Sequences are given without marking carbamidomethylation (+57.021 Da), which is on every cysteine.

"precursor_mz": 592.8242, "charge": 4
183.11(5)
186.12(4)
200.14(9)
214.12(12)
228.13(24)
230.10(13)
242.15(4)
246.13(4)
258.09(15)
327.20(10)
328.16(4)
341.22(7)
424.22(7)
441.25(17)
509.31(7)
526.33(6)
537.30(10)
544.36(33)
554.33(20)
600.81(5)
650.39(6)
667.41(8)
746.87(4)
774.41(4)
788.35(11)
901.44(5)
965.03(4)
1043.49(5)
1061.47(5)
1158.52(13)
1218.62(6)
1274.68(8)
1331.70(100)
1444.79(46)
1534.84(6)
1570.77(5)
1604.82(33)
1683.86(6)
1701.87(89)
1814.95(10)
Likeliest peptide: LNVNILPCIGGTSVRDDQRKL, 99%
Share of listed intensity explained: 85%
Backbone bonds with an ion: 11 of 20
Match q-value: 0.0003
Protein: Eukaryotic initiation factor 4A (inf-1, P27639)
Species: Caenorhabditis elegans
Neutral mass: 2367.268 Da
Residues whose order the peaks leave open: L1-N2, G11-R15, Q18-L21
Marked peaks: 1331.70 [y12+]; 1701.87 [y15+]; 1444.79 [y13+]; 1604.82 [y14+]; 544.36 [y4+]; 228.13 [b2+]; 554.33 [b5+]; 441.25 [b4+]; 258.09 [int(PC)]; 230.10 [int(PC-CO)]; 214.12 [int(NV)]; 1814.95 [y16+]; 537.30 [b5-NH3+]; 327.20 [b3+]; 200.14 [a2+]; 1274.68 [y11+]; 667.41 [b6+]; 341.22 [int(NIL)]; 424.22 [b4-NH3+]; 1683.86 [y15-H2O+]; 650.39 [b6-NH3+]; 526.33 [a5+]; 186.12 [int(NV-CO)]; 328.16 [int(NVN)]; 774.41 [y6+]

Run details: Species: Caenorhabditis elegans. Sample conditions: strain: syp-4::ha(ie29); gfp::cosa-1(meIs8); genotype: HA-tagged SYP-4, GFP-tagged COSA-1; material: meiotic nuclei from germline; time: young adult (48 hours after L1); medium: peptone-enriched nematode growth medium with E. coli OP50; treatment: bait: anti-HA antibody (SYP-4::HA); extract: anti-HA immunoprecipitation, in-gel digestion. Protease used: chymotrypsin.